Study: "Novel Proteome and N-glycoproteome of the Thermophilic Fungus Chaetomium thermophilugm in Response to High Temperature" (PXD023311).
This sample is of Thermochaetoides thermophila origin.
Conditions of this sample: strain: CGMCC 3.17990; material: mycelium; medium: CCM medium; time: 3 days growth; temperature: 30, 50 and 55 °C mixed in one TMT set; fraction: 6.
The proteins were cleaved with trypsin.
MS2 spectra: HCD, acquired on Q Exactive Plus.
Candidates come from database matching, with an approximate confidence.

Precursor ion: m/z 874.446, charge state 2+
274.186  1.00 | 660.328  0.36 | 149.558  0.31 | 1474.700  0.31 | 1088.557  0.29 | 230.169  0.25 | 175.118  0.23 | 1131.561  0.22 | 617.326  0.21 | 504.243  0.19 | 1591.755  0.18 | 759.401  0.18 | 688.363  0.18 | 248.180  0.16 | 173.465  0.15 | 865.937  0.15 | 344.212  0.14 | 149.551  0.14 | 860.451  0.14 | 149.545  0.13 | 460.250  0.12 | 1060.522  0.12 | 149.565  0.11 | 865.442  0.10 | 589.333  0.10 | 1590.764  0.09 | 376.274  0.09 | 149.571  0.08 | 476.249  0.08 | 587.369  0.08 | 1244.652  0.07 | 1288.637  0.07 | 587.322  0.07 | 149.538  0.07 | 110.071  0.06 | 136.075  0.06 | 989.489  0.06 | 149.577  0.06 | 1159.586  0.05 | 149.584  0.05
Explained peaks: 175.12 [y1 +R], 274.19 [y2 +V], 460.25 [y4 +AD], 660.33 [y6 +AE], 989.49 [y9 +TLD], 1060.52 [y10 +A], 1131.56 [y11 +A], 1244.65 [y12 +I], 344.21 [b1 +(tmt)-N], 504.24 [b2 +C(cam)], 617.33 [b3 +I], 688.36 [b4 +A], 759.40 [b5 +A], 860.45 [b6 +T], 1088.56 [b8 +LD], 1159.59 [b9 +A], 1288.64 [b10 +E], 1474.70 [b12 +AD], 476.25 [a2], 589.33 [a3], 865.44 [precursor-H2O^2], 865.94 [precursor-NH3^2], 230.17 [tag ion]
Proposed peptides:
- (tmt)-NC(cam)IAATLDAEADVR [0.99]
Modified residues: a TMT 6/10/11-plex tag on the N-terminus and carbamidomethylation on C2
Elemental formula: C69[13C]4H123N20[15N]O26S
Calculated monoisotopic mass: 1746.8773 Da
Share of listed intensity explained: 71%
Protein: Importin N-terminal domain-containing protein (CTHT_0011710, G0S0Y8)
Taxon: Chaetomium thermophilum